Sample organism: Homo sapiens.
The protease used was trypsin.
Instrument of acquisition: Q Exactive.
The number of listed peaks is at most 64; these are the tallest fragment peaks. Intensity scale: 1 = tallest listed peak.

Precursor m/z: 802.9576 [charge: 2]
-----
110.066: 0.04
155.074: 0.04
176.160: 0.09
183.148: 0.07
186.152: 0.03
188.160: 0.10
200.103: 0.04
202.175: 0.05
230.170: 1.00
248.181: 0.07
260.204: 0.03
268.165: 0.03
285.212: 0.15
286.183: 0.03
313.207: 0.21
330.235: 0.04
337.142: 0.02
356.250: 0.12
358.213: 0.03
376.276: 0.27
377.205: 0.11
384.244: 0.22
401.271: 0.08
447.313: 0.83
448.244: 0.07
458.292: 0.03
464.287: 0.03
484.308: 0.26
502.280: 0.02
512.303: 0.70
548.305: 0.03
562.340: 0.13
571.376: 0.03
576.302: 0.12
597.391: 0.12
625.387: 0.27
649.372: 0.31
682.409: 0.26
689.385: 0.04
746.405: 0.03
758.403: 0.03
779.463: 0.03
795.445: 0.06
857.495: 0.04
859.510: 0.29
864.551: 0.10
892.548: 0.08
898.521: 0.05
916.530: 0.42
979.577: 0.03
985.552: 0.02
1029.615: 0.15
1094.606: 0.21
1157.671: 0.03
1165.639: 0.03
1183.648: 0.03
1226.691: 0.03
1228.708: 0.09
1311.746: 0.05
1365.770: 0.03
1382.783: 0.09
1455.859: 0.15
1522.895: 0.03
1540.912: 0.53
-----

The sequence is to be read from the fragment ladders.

The precursor m/z of 802.9576 at charge 2+ translates to a neutral mass of 1603.901 Da.

With water plus a proton (19.018) as the starting point, the y ladder from the C-terminus reads:
y1 376.276: +357.258 = K(+229.16)
y2 447.313: +71.037 = A
y3 562.340: +115.027 = D
y4 649.372: +87.032 = S
y6 859.510: +210.138 = a gap that may be L/I + P (this step gives no order)
y7 916.530: +57.020 = G
y8 1029.615: +113.085 = L/I
y9 1157.671: +128.056 = Q
y10 1228.708: +71.037 = A
Gap between the last y ion and the whole peptide (MH+): 376.20 = M(+15.99) with the terminal +229.16

The b series goes from the N-terminus, and its starting value is a proton (1.007):
b1 377.205: +376.198 = M(+15.99) with the terminal +229.16
b2 448.244: +71.039 = A
b3 576.302: +128.058 = Q
b4 689.385: +113.083 = L/I
b5 746.405: +57.020 = G

So far the sequence reads (tmt)-M(ox)AQLG<210.138>SDAK(tmt), with masses in place of the unread parts. Read L as L or I.

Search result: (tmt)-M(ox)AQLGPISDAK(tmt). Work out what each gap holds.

PI weighs 210.137, for the gap of 210.138.
The whole peptide comes to 1603.901 Da, against 1603.901 measured.

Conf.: 99%
Fragment matches: 230.170 is whole tag | 268.165 is internal-LGP | 376.276 is y1 | 377.205 is b1 | 384.244 is b2-CH4SO | 447.313 is y2 | 448.244 is b2 | 512.303 is b3-CH4SO | 548.305 is a3 | 562.340 is y3 | 576.302 is b3 | 625.387 is b4-CH4SO | 649.372 is y4 | 682.409 is b5-CH4SO | 689.385 is b4 | 746.405 is b5 | 779.463 is b6-CH4SO | 859.510 is y6 | 892.548 is b7-CH4SO | 898.521 is y7-H2O | 916.530 is y7 | 979.577 is b8-CH4SO | 1029.615 is y8 | 1094.606 is b9-CH4SO | 1157.671 is y9 | 1165.639 is b10-CH4SO | 1228.708 is y10